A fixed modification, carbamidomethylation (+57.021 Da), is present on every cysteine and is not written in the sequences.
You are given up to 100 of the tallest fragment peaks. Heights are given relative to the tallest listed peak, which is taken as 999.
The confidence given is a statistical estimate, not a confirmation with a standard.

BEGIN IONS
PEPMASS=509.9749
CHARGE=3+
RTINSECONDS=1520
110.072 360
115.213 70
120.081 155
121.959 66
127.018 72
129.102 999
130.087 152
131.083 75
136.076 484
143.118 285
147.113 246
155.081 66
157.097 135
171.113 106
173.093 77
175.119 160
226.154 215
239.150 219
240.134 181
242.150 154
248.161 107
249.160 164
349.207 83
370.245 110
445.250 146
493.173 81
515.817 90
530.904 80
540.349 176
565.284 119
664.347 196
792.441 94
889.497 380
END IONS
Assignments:
y1 147.113
y2 248.161
y3 349.207
y5 565.284
y6 664.347
y7 792.441
y8 889.497
y8 2+ 445.250
b2 157.097
y1-NH3 130.087
a2 129.102
int. GL-CO 143.118
int. GL 171.113
int. PK 226.154
int. LQ 242.150
int. LQK 370.245
Rank 1: VGLQKIPKVSETTK
Estimated confidence: 0.99
Modified residues: none
Formula: C68H122N18O21
Theoretical neutral mass: 1526.9032 Da
Share of listed intensity explained: 58%
Bonds covered: 8 of 13
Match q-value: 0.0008
Observed mass: 1526.903 Da

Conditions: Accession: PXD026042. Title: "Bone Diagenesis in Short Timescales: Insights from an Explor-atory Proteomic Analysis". Sample: Rattus rattus. Sample details: material: limb bone; extract: acid-insoluble guanidine hydrochloride extract. The digestion used trypsin. Which instrument? Q Exactive HF.